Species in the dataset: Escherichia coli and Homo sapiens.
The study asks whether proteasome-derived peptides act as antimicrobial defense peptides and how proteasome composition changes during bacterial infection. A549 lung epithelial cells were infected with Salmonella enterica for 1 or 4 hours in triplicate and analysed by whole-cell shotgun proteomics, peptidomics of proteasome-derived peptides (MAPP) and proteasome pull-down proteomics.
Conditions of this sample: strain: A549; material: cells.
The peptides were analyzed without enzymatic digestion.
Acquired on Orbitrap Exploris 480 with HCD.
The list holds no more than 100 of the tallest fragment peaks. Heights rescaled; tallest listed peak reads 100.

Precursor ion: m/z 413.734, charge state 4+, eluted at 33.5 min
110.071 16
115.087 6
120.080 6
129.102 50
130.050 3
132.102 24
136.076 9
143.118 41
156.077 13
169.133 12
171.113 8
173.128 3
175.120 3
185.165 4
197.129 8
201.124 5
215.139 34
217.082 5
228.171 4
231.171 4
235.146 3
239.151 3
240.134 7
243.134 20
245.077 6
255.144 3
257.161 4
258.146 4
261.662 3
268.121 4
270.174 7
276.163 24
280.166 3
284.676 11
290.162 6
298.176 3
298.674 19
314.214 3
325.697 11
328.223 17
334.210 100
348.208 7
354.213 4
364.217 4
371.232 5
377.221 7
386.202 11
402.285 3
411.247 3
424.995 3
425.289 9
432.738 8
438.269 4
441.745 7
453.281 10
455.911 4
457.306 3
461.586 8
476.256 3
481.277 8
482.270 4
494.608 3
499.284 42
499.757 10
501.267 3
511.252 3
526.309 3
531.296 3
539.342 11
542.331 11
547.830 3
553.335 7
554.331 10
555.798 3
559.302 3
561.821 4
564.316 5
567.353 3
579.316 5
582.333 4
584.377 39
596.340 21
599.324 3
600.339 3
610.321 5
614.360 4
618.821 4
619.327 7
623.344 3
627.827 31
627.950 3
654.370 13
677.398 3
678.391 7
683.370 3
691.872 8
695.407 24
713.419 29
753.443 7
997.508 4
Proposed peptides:
  GLVKGSIDEVDKRVH (confident)
Molecular formula: C71H122N22O23
Monoisotopic mass: 1650.9053 Da
Bonds covered: 12 of 14
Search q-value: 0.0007
Protein match: 26S proteasome non-ATPase regulatory subunit 13 (PSMD13, Q9UNM6)
Location: 318-332
Organism: Homo sapiens
Annotation:
110.07: immonium H
143.12: a2
156.08: y1
171.11: b2
240.13: int(GSI-H2O)
255.14: y2
258.15: int(GSI)
261.66: y4-NH3 2+
270.17: y4 2+
377.22: y6 2+
411.25: y3
432.74: y7-H2O 2+
438.27: b5-NH3
441.75: y7 2+
461.59: y12 3+
494.61: y13 3+
539.34: y4
542.33: b6
555.80: y9 2+
618.82: y11-H2O 2+
627.83: y11 2+
654.37: y5
691.87: y12 2+
753.44: y6
997.51: y8
Probably mixed in: LEKGAPVI, 2+, precursor 413.76. Ions: y1 132.10, y2 231.17, b2 243.13, y3 328.22, b3 371.23, b5 499.28, y6 584.38, b6 596.34, b7 695.41, y7 713.42